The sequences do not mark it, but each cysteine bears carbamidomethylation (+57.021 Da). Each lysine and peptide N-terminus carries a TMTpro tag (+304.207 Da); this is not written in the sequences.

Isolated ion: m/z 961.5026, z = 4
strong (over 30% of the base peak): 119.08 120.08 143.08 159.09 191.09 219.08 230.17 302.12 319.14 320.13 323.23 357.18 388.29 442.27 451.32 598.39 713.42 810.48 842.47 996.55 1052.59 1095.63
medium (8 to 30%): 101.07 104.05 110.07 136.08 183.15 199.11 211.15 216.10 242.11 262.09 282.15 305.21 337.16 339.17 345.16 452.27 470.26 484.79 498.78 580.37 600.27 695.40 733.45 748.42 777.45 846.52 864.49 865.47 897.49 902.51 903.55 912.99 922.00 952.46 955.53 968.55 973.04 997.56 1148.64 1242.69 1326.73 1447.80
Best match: SMTCPTTGIPEEMLTHIGSVASSVPLEDFK
Probability: 0.60
Other candidates: none found
Measured neutral mass: 3841.981 Da
Interpreted peaks: 451.32 = y1, 598.39 = y2, 713.42 = y3, 842.47 = y4, 955.53 = y5, 1052.59 = y6, 748.42 = y11^2, 695.40 = y3-H2O, 357.18 = internal PTTG, 470.26 = internal PTTGI, 600.27 = internal PEEML, 104.05 = M immonium, 110.07 = H immonium, 120.08 = F immonium, 305.21 = whole tag

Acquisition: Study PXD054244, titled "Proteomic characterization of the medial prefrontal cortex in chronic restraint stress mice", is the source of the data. Sample from Mus musculus. Sample conditions: material: medial prefrontal cortex. For digestion, trypsin was used. The peptides were measured on Orbitrap Fusion Lumos.